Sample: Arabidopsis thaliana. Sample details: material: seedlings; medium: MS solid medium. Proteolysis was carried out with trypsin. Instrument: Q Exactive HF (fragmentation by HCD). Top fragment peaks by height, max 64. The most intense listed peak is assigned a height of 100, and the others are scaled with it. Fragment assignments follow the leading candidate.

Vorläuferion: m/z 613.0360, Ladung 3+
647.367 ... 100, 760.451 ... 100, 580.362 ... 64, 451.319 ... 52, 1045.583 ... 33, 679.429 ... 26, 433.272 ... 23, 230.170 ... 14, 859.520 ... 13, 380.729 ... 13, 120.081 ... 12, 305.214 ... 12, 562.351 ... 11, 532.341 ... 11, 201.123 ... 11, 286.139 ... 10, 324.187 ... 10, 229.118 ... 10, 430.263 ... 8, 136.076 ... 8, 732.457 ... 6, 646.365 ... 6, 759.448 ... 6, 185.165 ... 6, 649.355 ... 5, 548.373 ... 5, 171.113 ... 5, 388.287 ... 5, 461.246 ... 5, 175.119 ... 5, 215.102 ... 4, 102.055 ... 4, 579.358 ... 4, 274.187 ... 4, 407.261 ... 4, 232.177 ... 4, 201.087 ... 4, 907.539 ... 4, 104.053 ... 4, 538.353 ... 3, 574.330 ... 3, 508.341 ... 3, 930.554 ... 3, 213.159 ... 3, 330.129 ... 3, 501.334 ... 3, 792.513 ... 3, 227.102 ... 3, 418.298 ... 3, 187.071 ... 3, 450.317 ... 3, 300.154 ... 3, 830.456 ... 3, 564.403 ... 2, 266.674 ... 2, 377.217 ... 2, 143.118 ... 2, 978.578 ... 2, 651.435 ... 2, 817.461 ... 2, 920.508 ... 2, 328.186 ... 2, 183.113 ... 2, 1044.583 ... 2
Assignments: y1 +K(+304.21) at 451.319, y2 +E at 580.362, y3 +V at 679.429, y4 +L at 792.513, y5 +D at 907.539, y6 +A at 978.578, b1 +(+304.21)-Q at 433.272, b2 +V at 532.341, b3 +D at 647.367, b4 +L at 760.451, b5 +V at 859.520, b6 +A at 930.554, b7 +D at 1045.583, y2-H2O at 562.351, a4 at 732.457, internal VA-CO at 143.118, internal VA at 171.113, internal LV-CO at 185.165, internal AD at 187.071, internal DL-CO at 201.123, internal LV at 213.159, internal VD at 215.102, internal DL at 229.118, internal VAD at 286.139, internal ADL at 300.154, internal VDL at 328.186, immonium E at 102.055, tag ion at 305.214
Interpretation: (+304.21)-QVDLVADLVEK(+304.21)
Posterior probability: 99%
Theoretical neutral mass: 1836.0854 Da | Mass error: +0.4 ppm | Explained intensity: 76% | Bond coverage: 10 of 10 | Observed mass: 1836.086 Da